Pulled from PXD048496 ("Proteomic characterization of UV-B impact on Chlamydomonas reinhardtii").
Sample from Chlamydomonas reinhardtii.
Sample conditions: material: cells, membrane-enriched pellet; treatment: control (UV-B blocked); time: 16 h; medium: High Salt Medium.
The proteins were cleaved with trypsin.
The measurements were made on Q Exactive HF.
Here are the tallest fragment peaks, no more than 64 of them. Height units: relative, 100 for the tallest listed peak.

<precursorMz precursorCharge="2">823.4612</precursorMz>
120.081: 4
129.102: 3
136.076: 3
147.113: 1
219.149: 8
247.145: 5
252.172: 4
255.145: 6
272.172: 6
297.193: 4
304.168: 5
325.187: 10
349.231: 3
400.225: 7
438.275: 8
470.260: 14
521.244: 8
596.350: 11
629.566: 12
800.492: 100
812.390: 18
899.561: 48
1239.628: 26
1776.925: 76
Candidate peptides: {"FVGETNVVPATSLLAK": 0.90}
Modifications: none; Chemical formula: C75H124N18O23; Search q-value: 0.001; Observed mass: 1644.908 Da; Residues whose order the peaks leave open: F1-V2, E4-V7, P9-A15
Fragment assignments: 800.492 = y8, 899.561 = y9, 470.260 = int(PATSL), 219.149 = a2, 247.145 = b2, 304.168 = b3, 120.081 = Imm-F, 129.102 = y1-H2O, 147.113 = y1